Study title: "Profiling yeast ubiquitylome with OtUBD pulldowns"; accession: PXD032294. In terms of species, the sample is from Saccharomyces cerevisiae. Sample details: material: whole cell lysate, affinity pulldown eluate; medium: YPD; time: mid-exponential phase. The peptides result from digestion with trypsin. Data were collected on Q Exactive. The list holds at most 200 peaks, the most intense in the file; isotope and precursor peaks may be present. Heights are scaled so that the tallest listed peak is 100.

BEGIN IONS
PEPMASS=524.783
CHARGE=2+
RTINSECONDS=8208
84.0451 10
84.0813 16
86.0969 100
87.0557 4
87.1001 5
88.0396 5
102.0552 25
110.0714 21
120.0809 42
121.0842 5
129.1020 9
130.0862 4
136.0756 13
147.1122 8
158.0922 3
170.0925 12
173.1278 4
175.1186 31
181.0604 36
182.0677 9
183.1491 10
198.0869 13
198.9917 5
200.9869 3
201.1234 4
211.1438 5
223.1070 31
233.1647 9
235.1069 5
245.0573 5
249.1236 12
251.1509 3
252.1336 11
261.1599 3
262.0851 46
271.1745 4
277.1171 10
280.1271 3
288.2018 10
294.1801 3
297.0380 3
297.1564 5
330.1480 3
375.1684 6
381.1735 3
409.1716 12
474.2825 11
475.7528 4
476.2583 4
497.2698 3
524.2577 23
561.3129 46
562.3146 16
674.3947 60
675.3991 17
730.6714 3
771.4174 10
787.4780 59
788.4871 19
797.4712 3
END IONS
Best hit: NM[+15.9949]LLSWLR
Probability correct: 0.99
Chemical formula: C47H77N13O12S | Theoretical neutral mass: 1047.5535 Da | Share of listed intensity explained: 53% | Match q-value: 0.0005 | Source protein: Midasin (MDN1, Q12019) | Residues: 2831-2838 | Species: Saccharomyces cerevisiae | Measured neutral mass: 1047.551 Da
Labelled peaks:
86.0969  L/I immonium
87.0557  a1
87.1001  L/I immonium isotope
158.0922  y1-17
173.1278  internal-LS-28
175.1186  y1
198.0869  b2-64
201.1234  internal-LS
245.0573  b2-17
262.0851  b2
271.1745  y2-17
288.2018  y2
375.1684  b3
474.2825  y3
561.3129  y4
562.3146  y4 isotope
674.3947  y5
675.3991  y5 isotope
787.4780  y6
788.4871  y6 isotope